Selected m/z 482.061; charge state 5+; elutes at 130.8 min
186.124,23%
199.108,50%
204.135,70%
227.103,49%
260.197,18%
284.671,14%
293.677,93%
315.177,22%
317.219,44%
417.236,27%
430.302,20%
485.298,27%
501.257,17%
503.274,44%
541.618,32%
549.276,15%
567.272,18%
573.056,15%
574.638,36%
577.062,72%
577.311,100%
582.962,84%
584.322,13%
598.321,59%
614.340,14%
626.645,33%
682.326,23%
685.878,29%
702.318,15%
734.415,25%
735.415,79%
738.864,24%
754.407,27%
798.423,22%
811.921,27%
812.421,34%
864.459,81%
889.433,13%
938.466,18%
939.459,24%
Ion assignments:
204.135 → y2
317.219 → y3
430.302 → y4
685.878 → y12^2
754.407 → y13^2
503.274 → y13^3
811.921 → y14^2
541.618 → y14^3
574.638 → y15^3
598.321 → y16^3
315.177 → b3
501.257 → b4
614.340 → b5
582.962 → b15^3
939.459 → b16^2
626.645 → b16^3
186.124 → y2-H2O
812.421 → y14^2 13C
Call: TGRWLAVDHENVRPDMVLLGK
Assignment confidence: 99%
Molecular formula: C106H172N32O30S
Calculated mass: 2405.2638 Da
Bonds covered: 12 of 20
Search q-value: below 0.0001
Protein: Ornithine aminotransferase, mitochondrial (Oat, P29758)
Protein positions: 272-292
Stretches of unproven order: T1-R3, E10-D15, G20-K21

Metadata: The sample analysed here came from Mus musculus. Enzyme used for proteolysis: trypsin. Instrument: Q Exactive, HCD.